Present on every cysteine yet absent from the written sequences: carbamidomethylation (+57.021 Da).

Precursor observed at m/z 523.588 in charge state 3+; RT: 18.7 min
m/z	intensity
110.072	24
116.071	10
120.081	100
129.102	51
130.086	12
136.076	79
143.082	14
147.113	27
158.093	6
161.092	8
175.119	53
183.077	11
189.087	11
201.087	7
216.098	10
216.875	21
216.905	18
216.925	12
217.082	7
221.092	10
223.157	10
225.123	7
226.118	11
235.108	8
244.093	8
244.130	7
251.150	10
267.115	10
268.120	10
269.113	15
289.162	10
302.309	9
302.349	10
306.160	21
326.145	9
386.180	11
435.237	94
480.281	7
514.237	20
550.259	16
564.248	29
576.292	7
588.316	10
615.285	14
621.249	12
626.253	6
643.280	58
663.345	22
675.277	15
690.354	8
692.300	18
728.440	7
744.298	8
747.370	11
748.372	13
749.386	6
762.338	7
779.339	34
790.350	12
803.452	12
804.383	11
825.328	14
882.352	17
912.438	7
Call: STHIHNSELDPYR - almost certain, 99%
Modified residues: none
Chemical formula: C67H101N21O23
Calculated monoisotopic mass: 1567.7379 Da
Share of listed intensity explained: 29%
Bonds covered: 7 of 12
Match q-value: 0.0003
Measured neutral mass: 1567.742 Da
Order not fixed by the main ion series: S1-T2, I4-H5, N6-E8, P11-Y12
Peak labels: 110.072 [imm H]; 136.076 [imm Y]; 158.093 [y1-NH3]; 161.092 [a2]; 175.119 [y1]; 189.087 [b2]; 326.145 [b3]; 435.237 [y3]; 550.259 [y4]; 576.292 [b5]; 663.345 [y5]
Another precursor seems to contribute: NRDQEFSQEEMR [z=3] - 306.160 [y2]; 386.180 [b3]; 514.237 [b4]; 564.248 [y4]; 643.280 [b5]; 692.300 [y5]; 779.339 [y6]; 790.350 [b6]

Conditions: The sample under study is from Giardia duodenalis assemblage B. Experimental condition: strain: WBC6; material: trophozoites; genotype: wild type (untransfected); medium: modified TYI-S-33. Proteolytic enzyme: trypsin. The spectra come from Q Exactive HF, and fragmentation was by HCD.